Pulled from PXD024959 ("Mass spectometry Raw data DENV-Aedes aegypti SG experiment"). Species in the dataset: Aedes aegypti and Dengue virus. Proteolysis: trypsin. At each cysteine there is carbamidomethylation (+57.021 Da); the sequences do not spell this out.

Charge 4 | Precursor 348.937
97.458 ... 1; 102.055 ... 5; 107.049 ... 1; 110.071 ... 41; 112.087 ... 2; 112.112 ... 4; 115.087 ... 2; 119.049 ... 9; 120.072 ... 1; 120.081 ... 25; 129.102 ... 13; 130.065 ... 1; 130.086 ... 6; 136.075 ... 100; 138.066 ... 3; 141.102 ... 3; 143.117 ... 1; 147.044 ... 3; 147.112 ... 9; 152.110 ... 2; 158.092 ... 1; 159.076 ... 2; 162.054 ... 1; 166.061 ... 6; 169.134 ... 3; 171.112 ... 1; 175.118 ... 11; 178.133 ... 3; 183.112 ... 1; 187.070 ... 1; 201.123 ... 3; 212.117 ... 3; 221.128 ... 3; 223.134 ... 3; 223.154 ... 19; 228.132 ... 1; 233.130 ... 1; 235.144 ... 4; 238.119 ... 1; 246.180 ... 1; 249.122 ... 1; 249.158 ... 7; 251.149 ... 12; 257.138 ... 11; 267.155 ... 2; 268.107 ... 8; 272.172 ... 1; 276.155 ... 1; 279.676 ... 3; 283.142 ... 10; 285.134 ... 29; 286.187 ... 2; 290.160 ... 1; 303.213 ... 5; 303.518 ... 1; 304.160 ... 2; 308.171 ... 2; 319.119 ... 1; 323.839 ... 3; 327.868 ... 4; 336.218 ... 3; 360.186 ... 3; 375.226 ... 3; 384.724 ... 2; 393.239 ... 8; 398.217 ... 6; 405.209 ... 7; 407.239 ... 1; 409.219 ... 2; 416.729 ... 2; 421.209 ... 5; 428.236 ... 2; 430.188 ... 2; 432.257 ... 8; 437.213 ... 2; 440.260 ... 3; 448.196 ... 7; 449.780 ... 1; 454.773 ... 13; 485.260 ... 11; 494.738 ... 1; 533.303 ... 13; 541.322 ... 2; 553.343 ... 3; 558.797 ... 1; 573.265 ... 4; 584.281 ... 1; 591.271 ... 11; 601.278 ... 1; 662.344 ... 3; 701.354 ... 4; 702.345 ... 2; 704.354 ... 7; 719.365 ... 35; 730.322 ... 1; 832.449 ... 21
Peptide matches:
1) LYFHIGETERK, probability 0.99
Calculated mass: 1391.7197 Da
Intensity explained: 69%
Cleavages seen: 9 of 10
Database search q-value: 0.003
Protein: AAEL000410-PA (AaeL_AAEL000410, A0A1S4EVT3)
Organism: Aedes aegypti
Neutral mass: 1391.719 Da
Peak identities: [(102.055, "imm. E"), (110.071, "imm. H"), (112.087, "imm. R-17"), (120.081, "imm. F"), (129.102, "y1-18"), (130.086, "y1-17"), (136.075, "imm. Y"), (143.117, "internal-IG-28"), (147.112, "y1"), (152.110, "y2(2+)"), (159.076, "internal-GE-28"), (171.112, "internal-IG"), (187.070, "internal-GE"), (223.154, "internal-HI-28"), (249.158, "a2"), (251.149, "internal-HI"), (257.138, "internal-FH-28"), (267.155, "y4(2+)"), (285.134, "internal-FH"), (286.187, "y2-17"), (303.213, "y2"), (308.171, "internal-HIG"), (323.839, "y8(3+)"), (360.186, "y6(2+)"), (398.217, "internal-FHI"), (416.729, "y7(2+)"), (432.257, "y3"), (437.213, "internal-HIGE"), (448.196, "internal-YFH"), (485.260, "y8(2+)"), (533.303, "y4"), (558.797, "y9(2+)"), (662.344, "y5"), (701.354, "y6-18"), (702.345, "y6-17"), (719.365, "y6"), (832.449, "y7")]